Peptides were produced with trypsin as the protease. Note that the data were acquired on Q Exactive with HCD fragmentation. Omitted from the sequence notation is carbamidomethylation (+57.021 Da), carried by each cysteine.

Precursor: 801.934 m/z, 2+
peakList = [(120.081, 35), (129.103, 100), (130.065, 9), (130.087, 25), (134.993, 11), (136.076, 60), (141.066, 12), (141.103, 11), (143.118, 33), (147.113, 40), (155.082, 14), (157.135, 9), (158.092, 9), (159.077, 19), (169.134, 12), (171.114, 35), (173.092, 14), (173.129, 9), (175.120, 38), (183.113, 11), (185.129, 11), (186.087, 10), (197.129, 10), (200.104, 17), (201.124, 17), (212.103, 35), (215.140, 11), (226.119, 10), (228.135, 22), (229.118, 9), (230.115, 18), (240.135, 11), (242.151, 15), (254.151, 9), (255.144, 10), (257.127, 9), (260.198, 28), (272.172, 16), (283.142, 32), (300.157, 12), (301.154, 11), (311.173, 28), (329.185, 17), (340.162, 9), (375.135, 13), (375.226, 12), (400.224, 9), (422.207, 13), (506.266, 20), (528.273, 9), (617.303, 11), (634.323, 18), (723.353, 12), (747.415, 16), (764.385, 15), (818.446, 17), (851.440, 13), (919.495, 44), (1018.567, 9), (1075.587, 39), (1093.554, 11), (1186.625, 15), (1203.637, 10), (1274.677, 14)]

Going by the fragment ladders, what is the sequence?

Precursor m/z 801.934, charge 2+, neutral mass 1601.853 Da.

From the C-terminus, the y series, with water plus one proton (19.018) as its origin:
y1 147.113: +128.095 = K
y2 260.198: +113.085 = L/I
y3 375.226: +115.028 = D
y4 506.266: +131.040 = M
y5 634.323: +128.057 = Q
y6 747.415: +113.092 = L/I
y7 818.446: +71.031 = A
y8 919.495: +101.049 = T
y9 1018.567: +99.072 = V
y10 1075.587: +57.020 = G
y11 1203.637: +128.050 = Q
y12 1274.677: +71.040 = A
MH+ exceeds the last y ion by 328.18, corresponding to an open gap

Take a proton (1.007) as the start and read the b series from the N-terminus:
b2 171.114: +170.107 = a mass that would fit A + V, or G + L/I
b3 228.135: +57.021 = G
b4 329.185: +101.050 = T
b5 400.224: +71.039 = A
b6 528.273: +128.049 = Q

Putting the steps together: (170.107 Da)GTAQGVTALQMDLK. This is not a full sequence. I and L are not distinguished.

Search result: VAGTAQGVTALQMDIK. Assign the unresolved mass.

- VA: calculated 170.106, observed 170.107
Peptide mass: 1601.845 Da (calculated).

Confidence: 99%
Assignments:
mz,ion
129.103,y1-18
130.087,y1-17
143.118,a2
147.113,y1
171.114,b2
212.103,int. AGT-18
228.135,b3
230.115,int. AGT
257.127,int. AQG
260.198,y2
283.142,int. TAQ-18
301.154,int. TAQ
311.173,b4-18
329.185,b4
375.135,int. QMD
375.226,y3
400.224,b5
506.266,y4
528.273,b6
617.303,y5-17
634.323,y5
747.415,y6
818.446,y7
919.495,y8
1018.567,y9
1075.587,y10
1186.625,y11-17
1203.637,y11
1274.677,y12